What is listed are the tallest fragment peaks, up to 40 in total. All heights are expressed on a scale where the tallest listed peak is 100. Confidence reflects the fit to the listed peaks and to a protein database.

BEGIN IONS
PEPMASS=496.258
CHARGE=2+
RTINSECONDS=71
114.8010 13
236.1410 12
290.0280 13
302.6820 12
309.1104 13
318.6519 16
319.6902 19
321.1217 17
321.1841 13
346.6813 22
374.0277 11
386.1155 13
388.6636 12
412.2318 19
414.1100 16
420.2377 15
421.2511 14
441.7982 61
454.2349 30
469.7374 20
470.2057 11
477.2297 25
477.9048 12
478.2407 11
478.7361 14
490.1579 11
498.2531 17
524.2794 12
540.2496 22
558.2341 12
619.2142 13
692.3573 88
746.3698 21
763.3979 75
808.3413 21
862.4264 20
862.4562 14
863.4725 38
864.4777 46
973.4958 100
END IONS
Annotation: y4 = 477.23, y6 = 692.36, y6 2+ = 346.68, y7 = 763.40, y8 = 862.46, y7-NH3 = 746.37, b5-NH3 = 498.25
Top hit: EVASKTNDK 99%
PTMs: none
Calculated monoisotopic mass: 990.4982 Da
Explained intensity: 28%
Bond coverage: 4 of 8
From protein: Chaperonin GroEL (groEL, B8H163)
Species: Caulobacter vibrioides
Residues whose order the peaks leave open: S4-K5, T6-K9

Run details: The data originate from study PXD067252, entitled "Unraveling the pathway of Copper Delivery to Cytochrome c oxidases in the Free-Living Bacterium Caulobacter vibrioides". Material from Caulobacter vibrioides NA1000 was analysed. Experimental condition: strain: NA1000; material: whole cells. Proteins were cut into peptides with trypsin. These spectra were measured on timsTOF Pro.